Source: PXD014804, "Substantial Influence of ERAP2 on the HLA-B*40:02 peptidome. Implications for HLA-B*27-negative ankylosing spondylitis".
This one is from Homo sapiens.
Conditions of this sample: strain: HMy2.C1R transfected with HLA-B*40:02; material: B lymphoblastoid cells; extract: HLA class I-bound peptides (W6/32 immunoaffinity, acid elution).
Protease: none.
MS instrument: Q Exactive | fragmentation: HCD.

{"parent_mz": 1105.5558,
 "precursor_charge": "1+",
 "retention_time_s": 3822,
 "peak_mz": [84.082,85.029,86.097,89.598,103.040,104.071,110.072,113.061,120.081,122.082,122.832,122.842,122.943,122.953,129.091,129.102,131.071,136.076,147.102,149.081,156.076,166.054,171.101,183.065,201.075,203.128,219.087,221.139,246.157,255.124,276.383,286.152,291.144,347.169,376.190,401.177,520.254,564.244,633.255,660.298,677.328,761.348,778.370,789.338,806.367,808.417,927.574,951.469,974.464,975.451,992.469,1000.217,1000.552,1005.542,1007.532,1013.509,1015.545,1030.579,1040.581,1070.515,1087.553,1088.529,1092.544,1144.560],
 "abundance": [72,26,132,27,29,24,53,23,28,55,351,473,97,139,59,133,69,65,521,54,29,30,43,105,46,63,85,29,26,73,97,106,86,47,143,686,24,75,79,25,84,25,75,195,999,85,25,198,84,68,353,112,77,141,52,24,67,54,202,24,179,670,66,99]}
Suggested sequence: REDYIEPAL (0.99)
Modifications: none; Precursor error: +3.1 ppm; Backbone bonds with an ion: 6 of 8; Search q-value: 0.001; Protein match: Lysine-specific demethylase 4A (KDM4A, O75164); Location: 1050-1058; Species: Homo sapiens; Order not shown by the fragments: R1-E2, P7-A8
Peak labels: 86.097 imm L/I | 136.076 imm Y | 286.152 b2 | 401.177 b3 | 564.244 b4 | 660.298 b5-NH3 | 677.328 b5 | 778.370 a6 | 789.338 b6-NH3 | 806.367 b6 | 974.464 b8 | 1087.553 precursor-H2O | 1088.529 precursor-NH3